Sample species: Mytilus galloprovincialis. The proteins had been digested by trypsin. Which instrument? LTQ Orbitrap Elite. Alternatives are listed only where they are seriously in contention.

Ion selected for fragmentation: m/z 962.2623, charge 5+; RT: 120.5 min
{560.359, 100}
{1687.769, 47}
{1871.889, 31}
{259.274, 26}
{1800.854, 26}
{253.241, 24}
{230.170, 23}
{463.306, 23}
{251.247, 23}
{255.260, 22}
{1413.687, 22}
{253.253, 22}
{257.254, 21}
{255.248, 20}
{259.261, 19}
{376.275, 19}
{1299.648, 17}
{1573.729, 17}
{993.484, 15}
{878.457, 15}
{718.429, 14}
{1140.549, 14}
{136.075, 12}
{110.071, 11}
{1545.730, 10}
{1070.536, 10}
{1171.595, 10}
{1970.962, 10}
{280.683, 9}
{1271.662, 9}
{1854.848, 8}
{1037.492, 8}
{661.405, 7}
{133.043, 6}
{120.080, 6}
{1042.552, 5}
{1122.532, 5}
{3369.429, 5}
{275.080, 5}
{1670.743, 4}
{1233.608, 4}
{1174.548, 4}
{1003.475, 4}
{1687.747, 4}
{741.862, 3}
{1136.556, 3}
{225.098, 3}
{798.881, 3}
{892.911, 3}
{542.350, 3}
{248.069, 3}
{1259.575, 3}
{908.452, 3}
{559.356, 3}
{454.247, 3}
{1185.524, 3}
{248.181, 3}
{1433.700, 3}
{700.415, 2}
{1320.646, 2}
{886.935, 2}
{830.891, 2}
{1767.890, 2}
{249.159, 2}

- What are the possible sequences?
  * (+229.16)-K(+229.16)C(+57.02)C(+57.02)YTQNC(+57.02)NLAVYEEK(+229.16)EEHSC(+57.02)YLFDC(+57.02)GTPSK(+229.16) (0.99)

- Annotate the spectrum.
  376.275 → y1
463.306 → y2
560.359 → y3
280.683 → y3++
661.405 → y4
718.429 → y5
878.457 → y6
993.484 → y7
1140.549 → y8
454.247 → b3++
1171.595 → b5
1299.648 → b6
1413.687 → b7
1573.729 → b8
1687.769 → b9
1800.854 → b10
1871.889 → b11
1970.962 → b12
542.350 → y3-H2O
700.415 → y5-H2O
1122.532 → y8-H2O
1670.743 → b9-NH3
1854.848 → b11-NH3
1271.662 → a6
1545.730 → a8
225.098 → internal HS
248.069 → internal SC(+57.02)
275.080 → internal NC(+57.02)
110.071 → imm(H)
120.080 → imm(F)
133.043 → imm(C(cam))
136.075 → imm(Y)
230.170 → cleaved tag

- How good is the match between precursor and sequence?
  A theoretical m/z of 962.2606 puts the error at +1.7 ppm.

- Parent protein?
  MANSC domain-containing protein (MGAL_10B026579, A0A8B6HRZ2), residues 159 to 189 (other genes whose proteins hold it: 1).

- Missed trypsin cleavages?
  2, located after K1 and K16.

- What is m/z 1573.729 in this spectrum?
  m/z 1573.729 is identified as b8, representing the first 8 residues (KCCYTQNC), charge 1+.